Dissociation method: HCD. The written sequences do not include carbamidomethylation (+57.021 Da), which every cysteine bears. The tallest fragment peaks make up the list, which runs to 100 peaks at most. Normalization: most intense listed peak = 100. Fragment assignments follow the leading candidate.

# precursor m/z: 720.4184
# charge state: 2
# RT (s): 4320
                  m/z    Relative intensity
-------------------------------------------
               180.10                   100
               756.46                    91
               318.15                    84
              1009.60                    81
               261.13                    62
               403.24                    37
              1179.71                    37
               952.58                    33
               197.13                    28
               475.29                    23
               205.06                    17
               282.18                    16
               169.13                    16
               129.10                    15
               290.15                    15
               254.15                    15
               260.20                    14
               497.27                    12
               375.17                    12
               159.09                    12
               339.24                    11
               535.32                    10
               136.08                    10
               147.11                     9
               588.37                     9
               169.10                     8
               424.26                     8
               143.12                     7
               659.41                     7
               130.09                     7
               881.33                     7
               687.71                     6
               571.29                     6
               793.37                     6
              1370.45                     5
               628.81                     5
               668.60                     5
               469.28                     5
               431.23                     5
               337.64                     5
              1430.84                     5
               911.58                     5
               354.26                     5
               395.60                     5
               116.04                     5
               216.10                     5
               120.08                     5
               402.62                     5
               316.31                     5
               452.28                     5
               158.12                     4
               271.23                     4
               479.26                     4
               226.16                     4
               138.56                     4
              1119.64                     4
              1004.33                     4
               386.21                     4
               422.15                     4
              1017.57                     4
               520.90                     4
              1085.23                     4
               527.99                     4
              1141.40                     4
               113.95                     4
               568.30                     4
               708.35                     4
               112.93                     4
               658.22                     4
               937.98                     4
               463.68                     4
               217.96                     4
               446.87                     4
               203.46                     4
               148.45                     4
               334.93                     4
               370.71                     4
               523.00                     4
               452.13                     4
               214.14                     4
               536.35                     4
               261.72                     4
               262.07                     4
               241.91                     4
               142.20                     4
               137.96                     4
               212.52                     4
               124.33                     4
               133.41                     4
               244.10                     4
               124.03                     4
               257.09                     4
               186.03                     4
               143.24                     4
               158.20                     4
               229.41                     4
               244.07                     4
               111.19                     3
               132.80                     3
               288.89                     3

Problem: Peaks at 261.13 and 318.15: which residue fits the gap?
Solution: Here the gap is 57.02, a match for glycine (G) with its residue mass of 57.02.

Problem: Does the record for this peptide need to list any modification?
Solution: Yes. What should be reported: oxidation on M2.

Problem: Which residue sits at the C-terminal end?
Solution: Lysine (K)

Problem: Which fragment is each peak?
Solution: 129.10 y1-H2O; 130.09 y1-NH3; 147.11 y1; 169.10 internal PA; 197.13 b2-CH4SO; 205.06 internal M(ox)G; 216.10 internal SGA; 254.15 b3-CH4SO; 260.20 y2; 261.13 b2; 282.18 internal PAI; 290.15 a3; 318.15 b3; 375.17 internal M(ox)GIG; 403.24 a4; 424.26 b5-CH4SO; 431.23 b4; 475.29 y5; 497.27 internal PAISGA; 588.37 y6; 659.41 y7; 756.46 y8; 952.58 y10; 1009.60 y11; 1179.71 y13

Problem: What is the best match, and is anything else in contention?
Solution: IM(ox)GIGPVPAISGALK [99%]

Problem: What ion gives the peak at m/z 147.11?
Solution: m/z 147.11 is labelled y1, which refers to the last residue (K), charge 1+.